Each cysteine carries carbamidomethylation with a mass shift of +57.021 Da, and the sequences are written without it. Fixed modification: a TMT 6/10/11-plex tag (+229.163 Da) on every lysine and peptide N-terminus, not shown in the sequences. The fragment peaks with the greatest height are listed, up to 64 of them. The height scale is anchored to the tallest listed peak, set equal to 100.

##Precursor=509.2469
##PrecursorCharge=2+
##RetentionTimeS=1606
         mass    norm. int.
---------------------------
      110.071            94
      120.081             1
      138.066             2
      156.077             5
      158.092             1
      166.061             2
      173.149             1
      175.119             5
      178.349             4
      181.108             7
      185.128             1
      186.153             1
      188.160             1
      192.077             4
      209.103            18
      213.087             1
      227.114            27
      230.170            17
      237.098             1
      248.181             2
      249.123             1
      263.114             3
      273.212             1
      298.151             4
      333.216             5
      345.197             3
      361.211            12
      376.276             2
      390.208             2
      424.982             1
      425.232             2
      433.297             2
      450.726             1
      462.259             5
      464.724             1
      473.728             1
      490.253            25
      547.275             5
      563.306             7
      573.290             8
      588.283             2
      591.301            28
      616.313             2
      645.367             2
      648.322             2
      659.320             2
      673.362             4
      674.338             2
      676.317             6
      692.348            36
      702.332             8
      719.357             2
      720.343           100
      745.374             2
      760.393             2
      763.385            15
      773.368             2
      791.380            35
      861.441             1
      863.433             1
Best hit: METEAHA
ID confidence: very high, 99%
PTMs: only the fixed ones
Theoretical neutral mass: 1016.4800 Da
Share of listed intensity explained: 83%
Bonds covered: 6 of 6
Assigned peaks: 110.071 -> Imm-H, 209.103 -> y2-H2O, 227.114 -> y2, 230.170 -> cleaved tag, 298.151 -> y3, 333.216 -> a1, 361.211 -> b1, 462.259 -> a2, 464.724 -> b6++, 490.253 -> b2, 563.306 -> a3, 573.290 -> b3-H2O, 591.301 -> b3, 692.348 -> a4, 702.332 -> b4-H2O, 720.343 -> b4, 763.385 -> a5, 773.368 -> b5-H2O, 791.380 -> b5

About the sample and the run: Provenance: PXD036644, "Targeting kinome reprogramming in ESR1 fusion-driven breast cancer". Species in the dataset: Homo sapiens and Mus musculus. Sample details: material: patient-derived xenograft tumor; clinical group: ER-positive breast cancer; fraction: 05. For digestion, trypsin was used. Spectra were acquired by HCD fragmentation; the instrument was LTQ Orbitrap.